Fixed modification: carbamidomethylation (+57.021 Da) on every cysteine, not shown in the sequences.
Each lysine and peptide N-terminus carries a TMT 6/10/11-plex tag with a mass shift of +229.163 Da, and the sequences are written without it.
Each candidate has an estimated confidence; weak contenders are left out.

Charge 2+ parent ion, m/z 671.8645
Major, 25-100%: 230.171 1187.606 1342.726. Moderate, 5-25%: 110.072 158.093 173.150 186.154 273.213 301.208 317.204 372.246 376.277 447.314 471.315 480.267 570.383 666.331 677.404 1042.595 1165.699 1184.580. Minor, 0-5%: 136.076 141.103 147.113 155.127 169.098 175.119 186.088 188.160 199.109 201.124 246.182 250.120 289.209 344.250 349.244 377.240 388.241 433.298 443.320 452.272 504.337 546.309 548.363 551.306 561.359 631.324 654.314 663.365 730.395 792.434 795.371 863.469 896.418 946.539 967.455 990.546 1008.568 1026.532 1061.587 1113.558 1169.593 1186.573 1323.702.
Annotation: 376.277 -> y1 +K, 447.314 -> y2 +A, 548.363 -> y3 +T, 677.404 -> y4 +E, 792.434 -> y5 +D, 863.469 -> y6 +A, 1026.532 -> y7 +Y, 317.204 -> b1 +S, 480.267 -> b2 +Y, 551.306 -> b3 +A, 666.331 -> b4 +D, 795.371 -> b5 +E, 896.418 -> b6 +T, 967.455 -> b7 +A, 289.209 -> a1, 452.272 -> a2, 1342.726 -> precursor, 136.076 -> immonium Y, 230.171 -> tag ion
Sequence: SYADETAK, 99%
Modified residues: only the fixed ones
Mass error: -2.8 ppm
Share of listed intensity explained: 49%
Protein match: ABC transporter substrate-binding protein (H16_A3688, Q0K5H6)
Residues the ladder does not order: none

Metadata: Sample organism: Cupriavidus necator H16. Sample details: strain: H16; material: cells. For digestion, trypsin was used. The data come from Q Exactive. The software merged each recognised isotope cluster into one peak at charge 1.